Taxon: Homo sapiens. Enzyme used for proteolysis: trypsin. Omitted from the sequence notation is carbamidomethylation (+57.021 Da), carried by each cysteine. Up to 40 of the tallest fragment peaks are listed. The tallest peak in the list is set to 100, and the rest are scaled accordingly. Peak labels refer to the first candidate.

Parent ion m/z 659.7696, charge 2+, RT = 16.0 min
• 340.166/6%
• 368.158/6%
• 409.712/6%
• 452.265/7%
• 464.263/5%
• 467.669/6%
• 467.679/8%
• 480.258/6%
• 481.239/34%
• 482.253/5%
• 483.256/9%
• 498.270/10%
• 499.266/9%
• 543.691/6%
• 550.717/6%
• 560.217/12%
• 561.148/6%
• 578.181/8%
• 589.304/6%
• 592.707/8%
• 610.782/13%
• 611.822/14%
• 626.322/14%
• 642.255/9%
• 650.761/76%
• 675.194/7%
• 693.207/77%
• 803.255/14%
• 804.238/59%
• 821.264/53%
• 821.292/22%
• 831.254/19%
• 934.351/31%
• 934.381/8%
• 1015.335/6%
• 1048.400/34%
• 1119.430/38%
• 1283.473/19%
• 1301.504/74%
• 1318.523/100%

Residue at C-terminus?
Arginine, written R.

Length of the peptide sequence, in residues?
10 residues in total.

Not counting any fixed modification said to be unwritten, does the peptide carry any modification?
Yes, it is modified: phosphorylation on Y9.

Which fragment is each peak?
578.18: y(3) | 693.21: y(4) | 821.26: y(5) | 934.35: y(6) | 467.68: y(6)^2+ | 1048.40: y(7) | 1119.43: y(8) | 560.22: y(8)^2+ | 498.27: b(5) | 626.32: b(6) | 561.15: y(3)-NH3 | 675.19: y(4)-H2O | 803.26: y(5)-H2O | 804.24: y(5)-NH3 | 368.16: b(4)-NH3 | 480.26: b(5)-H2O | 481.24: b(5)-NH3 | 610.78: parent-H3PO4^2+ | 650.76: parent-H2O^2+ | 1318.52: parent

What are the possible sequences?
QAANLQDCY(+79.97)R [99%]